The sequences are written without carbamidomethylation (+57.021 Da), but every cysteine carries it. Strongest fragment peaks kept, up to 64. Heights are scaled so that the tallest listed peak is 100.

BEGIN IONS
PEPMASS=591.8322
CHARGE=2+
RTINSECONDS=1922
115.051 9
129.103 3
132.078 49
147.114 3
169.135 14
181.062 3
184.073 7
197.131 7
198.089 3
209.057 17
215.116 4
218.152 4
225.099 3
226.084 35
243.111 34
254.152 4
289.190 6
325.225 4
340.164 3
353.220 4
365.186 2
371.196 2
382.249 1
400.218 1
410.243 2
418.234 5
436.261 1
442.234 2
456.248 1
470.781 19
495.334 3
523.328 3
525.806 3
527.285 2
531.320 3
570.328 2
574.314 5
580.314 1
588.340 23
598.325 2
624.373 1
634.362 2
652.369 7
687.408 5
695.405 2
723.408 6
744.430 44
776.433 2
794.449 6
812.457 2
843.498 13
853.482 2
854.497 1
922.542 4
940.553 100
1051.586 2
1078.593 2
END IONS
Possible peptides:
1. NQPVGVGLEAAK 99%
Chemical formula: C51H87N15O17
Calculated monoisotopic mass: 1181.6404 Da
Bond coverage: 10 of 11
Protein's organism: Homo sapiens
Measured neutral mass: 1181.650 Da
Peak labels: 147.114 (y1), 218.152 (y2), 289.190 (y3), 418.234 (y4), 531.320 (y5), 588.340 (y6), 687.408 (y7), 744.430 (y8), 843.498 (y9), 940.553 (y10), 470.781 (y10²⁺), 243.111 (b2), 340.164 (b3), 129.103 (y1-H2O), 400.218 (y4-H2O), 570.328 (y6-H2O), 922.542 (y10-H2O), 1051.586 (y11-NH3), 525.806 (y11-H2O²⁺), 225.099 (b2-H2O), 226.084 (b2-NH3), 215.116 (a2), 169.135 (internal-PV-CO), 197.131 (internal-PV), 254.152 (internal-PVG), 353.220 (internal-PVGV), 371.196 (internal-GLEA), 410.243 (internal-PVGVG), 523.328 (internal-PVGVGL)

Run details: The sample is from Homo sapiens. Fragmentation | HCD.